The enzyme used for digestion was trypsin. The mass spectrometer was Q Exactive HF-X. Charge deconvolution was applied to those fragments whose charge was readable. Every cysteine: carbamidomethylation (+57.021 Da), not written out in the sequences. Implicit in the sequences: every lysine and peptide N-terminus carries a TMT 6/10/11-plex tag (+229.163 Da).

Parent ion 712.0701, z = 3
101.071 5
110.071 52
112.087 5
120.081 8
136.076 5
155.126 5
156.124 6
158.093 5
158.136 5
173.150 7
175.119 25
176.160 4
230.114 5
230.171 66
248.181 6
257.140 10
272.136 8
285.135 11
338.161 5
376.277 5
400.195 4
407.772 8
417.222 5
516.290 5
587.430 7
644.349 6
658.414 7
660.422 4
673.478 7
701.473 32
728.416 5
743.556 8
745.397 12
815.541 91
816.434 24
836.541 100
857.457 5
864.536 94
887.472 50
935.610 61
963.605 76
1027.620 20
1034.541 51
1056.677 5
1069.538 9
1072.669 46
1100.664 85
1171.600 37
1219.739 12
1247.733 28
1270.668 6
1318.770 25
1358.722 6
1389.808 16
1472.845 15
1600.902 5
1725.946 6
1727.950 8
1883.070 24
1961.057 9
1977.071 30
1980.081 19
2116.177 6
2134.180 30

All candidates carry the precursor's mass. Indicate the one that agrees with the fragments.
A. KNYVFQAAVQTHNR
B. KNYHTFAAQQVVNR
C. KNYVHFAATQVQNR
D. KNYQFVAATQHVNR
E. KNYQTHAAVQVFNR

C, KNYVHFAATQVQNR.

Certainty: high
Fragment assignments: 101.071 -> immonium Q, 110.071 -> immonium H, 112.087 -> immonium R-NH3, 120.081 -> immonium F, 136.076 -> immonium Y, 158.093 -> y1-NH3, 175.119 -> y1, 230.114 -> TQ internal, 230.171 -> whole tag, 257.140 -> HF-CO internal, 272.136 -> y2-NH3, 285.135 -> HF internal, 400.195 -> y3-NH3, 417.222 -> y3, 516.290 -> y4, 587.430 -> b1, 644.349 -> y5, 673.478 -> a2, 701.473 -> b2, 745.397 -> y6, 816.434 -> y7, 836.541 -> a3, 864.536 -> b3, 887.472 -> y8, 935.610 -> a4, 963.605 -> b4, 1034.541 -> y9, 1072.669 -> a5, 1100.664 -> b5, 1171.600 -> y10, 1219.739 -> a6, 1247.733 -> b6, 1270.668 -> y11, 1318.770 -> b7, 1389.808 -> b8, 1472.845 -> b9-H2O, 1600.902 -> b10-H2O